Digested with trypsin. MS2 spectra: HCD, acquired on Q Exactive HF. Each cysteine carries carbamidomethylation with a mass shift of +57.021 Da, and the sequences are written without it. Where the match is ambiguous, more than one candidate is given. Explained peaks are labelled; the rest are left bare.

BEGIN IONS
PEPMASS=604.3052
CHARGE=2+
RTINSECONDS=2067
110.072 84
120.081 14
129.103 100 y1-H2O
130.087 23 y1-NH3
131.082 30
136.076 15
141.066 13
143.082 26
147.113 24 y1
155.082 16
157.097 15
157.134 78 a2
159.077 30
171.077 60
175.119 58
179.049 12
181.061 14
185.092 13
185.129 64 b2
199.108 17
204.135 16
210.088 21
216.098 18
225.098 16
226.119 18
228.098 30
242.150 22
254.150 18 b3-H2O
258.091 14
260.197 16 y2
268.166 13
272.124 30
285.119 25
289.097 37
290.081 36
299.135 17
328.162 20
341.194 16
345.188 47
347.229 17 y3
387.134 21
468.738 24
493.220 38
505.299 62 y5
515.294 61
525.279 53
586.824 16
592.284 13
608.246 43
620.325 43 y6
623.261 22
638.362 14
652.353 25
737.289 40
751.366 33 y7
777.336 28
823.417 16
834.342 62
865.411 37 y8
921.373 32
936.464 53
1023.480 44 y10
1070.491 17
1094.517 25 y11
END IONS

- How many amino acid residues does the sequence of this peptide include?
  12 residues in total.

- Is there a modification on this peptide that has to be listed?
  No, none.

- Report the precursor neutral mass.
  Neutral mass: 1206.596 Da; formula: (m/z − 1.00728) × 2.

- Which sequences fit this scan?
  IASANMDGTSLK
Assignment confidence: 0.99

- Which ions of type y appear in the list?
  y1, y2, y3, y5, y6, y7, y8, y10 and y11.

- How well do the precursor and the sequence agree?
  Calculated m/z 604.3030 implies an error of +3.6 ppm.

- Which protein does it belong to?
  Low-density lipoprotein receptor-related protein 2 (Lrp2, A2ARV4), residues 1901 to 1912.